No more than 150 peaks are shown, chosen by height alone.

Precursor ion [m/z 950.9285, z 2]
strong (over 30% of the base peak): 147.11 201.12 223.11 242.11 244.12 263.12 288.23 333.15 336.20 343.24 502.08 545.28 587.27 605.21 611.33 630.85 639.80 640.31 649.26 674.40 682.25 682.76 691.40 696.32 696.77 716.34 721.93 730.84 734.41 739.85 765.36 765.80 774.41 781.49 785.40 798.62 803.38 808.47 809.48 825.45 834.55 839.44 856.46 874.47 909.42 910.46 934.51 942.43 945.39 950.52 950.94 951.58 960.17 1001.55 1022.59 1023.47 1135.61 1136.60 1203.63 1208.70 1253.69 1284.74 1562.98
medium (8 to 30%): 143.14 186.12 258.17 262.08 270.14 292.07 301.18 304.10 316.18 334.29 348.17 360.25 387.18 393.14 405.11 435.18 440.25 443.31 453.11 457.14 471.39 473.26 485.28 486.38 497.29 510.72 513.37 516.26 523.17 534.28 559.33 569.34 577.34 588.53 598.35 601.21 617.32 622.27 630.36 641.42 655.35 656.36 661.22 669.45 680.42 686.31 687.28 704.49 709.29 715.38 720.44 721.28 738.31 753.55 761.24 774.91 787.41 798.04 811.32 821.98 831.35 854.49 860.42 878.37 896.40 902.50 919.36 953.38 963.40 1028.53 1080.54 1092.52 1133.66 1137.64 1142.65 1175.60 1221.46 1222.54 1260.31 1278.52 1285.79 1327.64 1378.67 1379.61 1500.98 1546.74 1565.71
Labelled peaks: 223.11: y2+ | 336.20: y3+ | 680.42: y7+ | 821.98: y16++ | 316.18: b3+ | 545.28: b5+ | 674.40: b6+ | 803.38: b7+ | 874.47: b8+ | 945.39: b9+ | 1092.52: b10+ | 1221.46: b11+ | 1278.52: b12+ | 1565.71: b15+ | 1080.54: y11-H2O+ | 656.36: b6-H2O+ | 785.40: b7-H2O+ | 856.46: b8-H2O+ | 288.23: a3+
Assignment: EEGKTEEAAM(+15.99)EGLSSLFG
Confidence: 0.99
Alternatives: none
Modified residues: oxidation on M10
Calculated mass: 1899.8408 Da
Cleavages seen: 12 of 17
From protein: Large ribosomal subunit protein P1 (rpl12, A9A571)
Protein positions: 88-105
Precursor neutral mass: 1899.842 Da
Residues the ladder does not order: K4-T5, L13-S15, F17-G18

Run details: Taxon: Nitrosopumilus maritimus SCM1. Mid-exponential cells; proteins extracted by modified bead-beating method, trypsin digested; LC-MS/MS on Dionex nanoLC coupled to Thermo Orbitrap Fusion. Enzyme used for proteolysis: trypsin. The peptides were measured on Orbitrap Fusion. The fragment scans are low resolution (about ±0.5 m/z).